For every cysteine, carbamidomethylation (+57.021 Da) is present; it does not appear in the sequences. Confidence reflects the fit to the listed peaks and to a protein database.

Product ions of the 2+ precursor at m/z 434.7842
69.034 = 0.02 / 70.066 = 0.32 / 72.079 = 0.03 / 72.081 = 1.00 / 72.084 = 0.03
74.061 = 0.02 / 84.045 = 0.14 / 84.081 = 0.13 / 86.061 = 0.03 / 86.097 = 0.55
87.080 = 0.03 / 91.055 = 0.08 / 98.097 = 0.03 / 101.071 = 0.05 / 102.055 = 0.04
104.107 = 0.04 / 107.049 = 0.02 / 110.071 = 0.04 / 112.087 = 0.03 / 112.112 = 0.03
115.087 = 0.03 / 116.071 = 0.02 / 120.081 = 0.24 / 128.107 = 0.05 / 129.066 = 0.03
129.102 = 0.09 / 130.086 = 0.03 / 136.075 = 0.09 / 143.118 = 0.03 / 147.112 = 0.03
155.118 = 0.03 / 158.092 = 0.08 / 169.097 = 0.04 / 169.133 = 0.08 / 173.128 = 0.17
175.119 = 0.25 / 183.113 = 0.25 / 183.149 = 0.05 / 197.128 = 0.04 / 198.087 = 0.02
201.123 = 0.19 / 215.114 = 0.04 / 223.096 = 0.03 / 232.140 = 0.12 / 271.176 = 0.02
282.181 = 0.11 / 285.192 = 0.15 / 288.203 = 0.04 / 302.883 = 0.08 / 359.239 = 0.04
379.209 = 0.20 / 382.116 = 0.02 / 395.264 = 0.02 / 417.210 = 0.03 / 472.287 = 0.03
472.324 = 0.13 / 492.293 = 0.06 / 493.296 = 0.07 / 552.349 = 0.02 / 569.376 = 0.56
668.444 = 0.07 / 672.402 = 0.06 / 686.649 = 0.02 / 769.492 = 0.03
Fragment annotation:
* 70.066 = imm(P)
* 72.081 = imm(V)
* 74.061 = imm(T)
* 86.097 = imm(L/I)
* 112.087 = imm(R-17)
* 158.092 = y1-17
* 169.097 = internal PA
* 169.133 = internal VP-28
* 173.128 = a2
* 175.119 = y1
* 183.113 = b2-18
* 197.128 = internal VP
* 201.123 = b2
* 271.176 = y2-17
* 282.181 = b3-18
* 285.192 = y5^2+
* 288.203 = y2
* 395.264 = internal PALL
* 472.324 = y4
* 552.349 = y5-17
* 569.376 = y5
* 668.444 = y6
* 769.492 = y7
Peptide candidates:
  VTVPALLR: 0.99
PTMs: none
Elemental formula: C40H73N11O10
Bonds covered: 6 of 7
Order taken from the database: A5-L6

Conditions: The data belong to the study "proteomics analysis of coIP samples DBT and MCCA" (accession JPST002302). The sample under study is from Mus musculus. Sample details: genotype: wild type; treatment: IgG control pull-down. Cleavage enzyme: trypsin. The fragmentation method was HCD, and the measurements were made on Q Exactive.